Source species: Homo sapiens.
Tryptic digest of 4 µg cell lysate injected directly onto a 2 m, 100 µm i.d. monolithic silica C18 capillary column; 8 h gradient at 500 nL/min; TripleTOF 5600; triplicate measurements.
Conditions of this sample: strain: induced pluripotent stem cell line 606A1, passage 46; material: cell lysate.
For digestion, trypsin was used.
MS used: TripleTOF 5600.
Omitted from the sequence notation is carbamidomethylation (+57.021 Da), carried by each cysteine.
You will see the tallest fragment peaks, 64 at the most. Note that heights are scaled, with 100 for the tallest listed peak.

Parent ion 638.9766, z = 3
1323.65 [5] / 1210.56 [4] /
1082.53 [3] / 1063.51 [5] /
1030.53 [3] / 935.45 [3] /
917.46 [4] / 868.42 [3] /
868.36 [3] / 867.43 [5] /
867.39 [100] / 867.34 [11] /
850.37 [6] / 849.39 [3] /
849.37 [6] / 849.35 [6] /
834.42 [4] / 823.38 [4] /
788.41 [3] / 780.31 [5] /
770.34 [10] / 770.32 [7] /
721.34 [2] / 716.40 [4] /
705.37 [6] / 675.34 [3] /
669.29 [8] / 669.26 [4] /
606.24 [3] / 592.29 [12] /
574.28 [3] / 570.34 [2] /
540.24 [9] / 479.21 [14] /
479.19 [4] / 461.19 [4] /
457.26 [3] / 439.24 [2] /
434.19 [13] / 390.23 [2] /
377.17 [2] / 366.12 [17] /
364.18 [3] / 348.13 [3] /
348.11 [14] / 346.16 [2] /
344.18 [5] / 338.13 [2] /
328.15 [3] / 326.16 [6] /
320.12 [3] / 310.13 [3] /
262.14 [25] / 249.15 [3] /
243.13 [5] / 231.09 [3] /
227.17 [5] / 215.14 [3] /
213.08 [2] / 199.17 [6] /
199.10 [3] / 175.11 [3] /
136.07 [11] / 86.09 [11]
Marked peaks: y3+ (377.17), y4+ (540.24), y5+ (669.29), y6+ (770.34), y7+ (867.39), y7++ (434.19), y10+ (1210.56), y11+ (1323.65), b3+ (366.12), b4+ (479.21), b5+ (592.29), b6+ (705.37), b7+ (834.42), b8+ (935.45), y7-H2O+ (849.37), y7-NH3+ (850.37), y9-H2O+ (1063.51), b4-H2O+ (461.19), b5-H2O+ (574.28), b8-H2O+ (917.46), b9-H2O+ (1030.53), a3+ (338.13), internal TL (215.14), internal ILET (457.26), internal PTEYD (606.24)
Possible peptides:
1) DSYLILETLPTEYDSR - 0.99
Calculated mass: 1913.9258 Da
Intensity explained: 56%
Bonds covered: 11 of 15
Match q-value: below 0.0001
Protein's organism: Homo sapiens
Neutral mass: 1913.908 Da